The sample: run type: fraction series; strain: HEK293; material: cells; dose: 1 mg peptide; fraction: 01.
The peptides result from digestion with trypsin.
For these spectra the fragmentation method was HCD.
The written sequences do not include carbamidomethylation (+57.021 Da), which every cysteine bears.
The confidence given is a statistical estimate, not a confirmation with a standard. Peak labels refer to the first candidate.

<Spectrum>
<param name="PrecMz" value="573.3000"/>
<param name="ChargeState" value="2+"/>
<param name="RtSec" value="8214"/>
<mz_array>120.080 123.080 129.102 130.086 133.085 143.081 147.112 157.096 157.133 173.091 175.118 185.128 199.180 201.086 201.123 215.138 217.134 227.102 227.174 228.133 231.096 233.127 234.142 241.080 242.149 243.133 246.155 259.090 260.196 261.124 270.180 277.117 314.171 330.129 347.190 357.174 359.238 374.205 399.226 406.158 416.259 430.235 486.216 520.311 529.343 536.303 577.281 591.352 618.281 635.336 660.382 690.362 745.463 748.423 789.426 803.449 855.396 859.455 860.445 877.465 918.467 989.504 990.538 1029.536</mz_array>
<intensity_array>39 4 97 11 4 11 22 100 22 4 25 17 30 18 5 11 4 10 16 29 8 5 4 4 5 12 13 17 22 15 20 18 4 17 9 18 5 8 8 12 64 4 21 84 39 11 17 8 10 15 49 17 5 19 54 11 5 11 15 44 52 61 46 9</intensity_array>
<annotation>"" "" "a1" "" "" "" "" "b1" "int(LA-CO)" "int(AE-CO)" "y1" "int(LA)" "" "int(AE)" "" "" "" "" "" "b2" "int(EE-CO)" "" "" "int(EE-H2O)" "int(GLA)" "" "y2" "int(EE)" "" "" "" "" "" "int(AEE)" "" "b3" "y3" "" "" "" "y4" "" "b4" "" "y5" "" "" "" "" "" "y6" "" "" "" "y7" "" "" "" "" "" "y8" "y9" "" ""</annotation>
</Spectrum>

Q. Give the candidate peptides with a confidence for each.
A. [+43.0058]-LAEEMLGLAR
Match confidence: 99%

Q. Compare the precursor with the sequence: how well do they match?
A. The calculated value is m/z 573.3028, and the resulting error is -4.9 ppm.